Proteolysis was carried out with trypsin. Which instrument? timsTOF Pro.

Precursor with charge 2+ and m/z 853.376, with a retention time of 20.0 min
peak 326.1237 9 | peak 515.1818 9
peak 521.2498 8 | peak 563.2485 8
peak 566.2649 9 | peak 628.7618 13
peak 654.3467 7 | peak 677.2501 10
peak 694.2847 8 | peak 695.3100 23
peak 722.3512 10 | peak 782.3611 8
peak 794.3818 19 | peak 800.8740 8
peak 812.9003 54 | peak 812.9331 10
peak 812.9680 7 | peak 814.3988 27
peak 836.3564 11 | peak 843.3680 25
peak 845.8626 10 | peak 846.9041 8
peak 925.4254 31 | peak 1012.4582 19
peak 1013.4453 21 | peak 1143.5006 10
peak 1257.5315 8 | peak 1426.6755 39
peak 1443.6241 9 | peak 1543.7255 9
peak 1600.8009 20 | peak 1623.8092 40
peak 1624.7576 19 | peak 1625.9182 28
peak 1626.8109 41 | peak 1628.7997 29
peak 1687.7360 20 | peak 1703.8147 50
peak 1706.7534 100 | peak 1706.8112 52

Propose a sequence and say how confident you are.
VYDANMSMVENNYR [confident]

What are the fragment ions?
566.2649: y4; 695.3100: y5; 794.3818: y6; 925.4254: y7; 1012.4582: y8; 1143.5006: y9; 1257.5315: y10; 1443.6241: y12; 563.2485: b5; 694.2847: b6; 677.2501: b6-NH3